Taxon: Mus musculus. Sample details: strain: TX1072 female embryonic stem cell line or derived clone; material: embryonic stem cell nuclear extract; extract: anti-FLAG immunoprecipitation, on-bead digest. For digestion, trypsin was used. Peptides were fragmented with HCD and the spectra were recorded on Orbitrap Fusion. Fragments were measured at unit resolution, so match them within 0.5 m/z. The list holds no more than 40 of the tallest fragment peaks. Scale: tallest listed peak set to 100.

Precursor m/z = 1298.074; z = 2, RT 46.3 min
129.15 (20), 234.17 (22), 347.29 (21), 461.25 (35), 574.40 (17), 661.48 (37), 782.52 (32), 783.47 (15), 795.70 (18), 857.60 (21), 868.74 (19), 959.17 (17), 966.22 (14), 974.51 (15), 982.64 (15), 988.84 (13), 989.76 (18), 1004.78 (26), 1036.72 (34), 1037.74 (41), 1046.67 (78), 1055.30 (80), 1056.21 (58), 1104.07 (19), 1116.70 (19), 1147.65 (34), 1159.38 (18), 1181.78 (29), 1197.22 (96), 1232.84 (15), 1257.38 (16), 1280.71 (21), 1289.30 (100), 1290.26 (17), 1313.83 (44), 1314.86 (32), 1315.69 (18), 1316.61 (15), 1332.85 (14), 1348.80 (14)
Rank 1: SDVSDQEEDEESERCPVSINLSK [near certain, 99%]
Modified residues: none
Formula: C103H167N29O47S
Theoretical neutral mass: 2594.1290 Da
Share of listed intensity explained: 49%
Bonds covered: 13 of 22
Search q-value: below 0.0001
Protein match: Pericentriolar material 1 protein (Pcm1, Q9R0L6)
Residues: 1766-1788
Taxon: Mus musculus
Order taken from the database: S1-D2, E7-E11, S12-E13, R14-C15, P16-V17, S22-K23
Ion assignments: {"129.15": "y1-H2O", "234.17": "y2", "347.29": "y3", "461.25": "y4", "574.40": "y5", "661.48": "y6", "857.60": "y8", "982.64": "y17 2+", "1046.67": "y18 2+", "1104.07": "y19 2+", "1116.70": "y10", "1147.65": "y20 2+", "1181.78": "b21 2+", "1197.22": "y21 2+", "1289.30": "p-H2O 2+", "1332.85": "y12"}